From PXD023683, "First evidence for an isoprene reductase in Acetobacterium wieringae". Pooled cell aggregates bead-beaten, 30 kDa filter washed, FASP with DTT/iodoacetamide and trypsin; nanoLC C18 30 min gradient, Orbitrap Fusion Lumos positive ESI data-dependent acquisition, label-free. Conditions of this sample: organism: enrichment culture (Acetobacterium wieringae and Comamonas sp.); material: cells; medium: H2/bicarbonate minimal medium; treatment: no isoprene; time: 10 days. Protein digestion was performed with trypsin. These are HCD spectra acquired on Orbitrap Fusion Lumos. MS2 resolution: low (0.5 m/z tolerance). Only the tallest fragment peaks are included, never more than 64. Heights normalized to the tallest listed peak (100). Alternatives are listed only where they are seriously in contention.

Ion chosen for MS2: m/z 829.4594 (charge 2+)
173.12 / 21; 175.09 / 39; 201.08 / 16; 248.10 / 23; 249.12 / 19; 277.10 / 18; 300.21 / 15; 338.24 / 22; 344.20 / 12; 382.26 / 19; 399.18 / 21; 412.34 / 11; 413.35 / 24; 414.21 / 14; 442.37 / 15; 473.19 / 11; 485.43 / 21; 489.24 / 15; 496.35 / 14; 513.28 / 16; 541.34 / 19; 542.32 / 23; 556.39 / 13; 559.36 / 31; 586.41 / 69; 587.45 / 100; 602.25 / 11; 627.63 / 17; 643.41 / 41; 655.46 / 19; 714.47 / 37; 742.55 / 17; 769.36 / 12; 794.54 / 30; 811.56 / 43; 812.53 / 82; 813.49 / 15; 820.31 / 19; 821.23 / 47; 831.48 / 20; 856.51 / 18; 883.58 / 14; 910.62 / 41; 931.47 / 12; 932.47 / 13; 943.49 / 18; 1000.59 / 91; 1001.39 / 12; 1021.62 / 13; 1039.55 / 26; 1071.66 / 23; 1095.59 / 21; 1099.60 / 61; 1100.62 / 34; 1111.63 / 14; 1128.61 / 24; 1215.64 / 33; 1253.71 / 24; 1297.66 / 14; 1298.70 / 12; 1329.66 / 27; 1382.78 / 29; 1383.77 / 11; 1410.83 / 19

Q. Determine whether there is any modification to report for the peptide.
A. No modification to report.

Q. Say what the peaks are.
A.
248.10	y2 +TK
559.36	y5 +PTI
931.47	y9
513.28	b4
883.58	b8
1099.60	b10 +SE
1297.66	b12 +PT
1410.83	b13 +I
344.20	y3-NH3
542.32	y5-NH3
856.51	y8-H2O
1128.61	y11-NH3
496.35	b4-NH3
485.43	a4
586.41	a5
820.31	parent-H2O 2+
1100.62	b10 isotope
1298.70	b12 isotope

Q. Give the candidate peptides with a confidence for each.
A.
- QRIDTLGVSEPTITK, 98%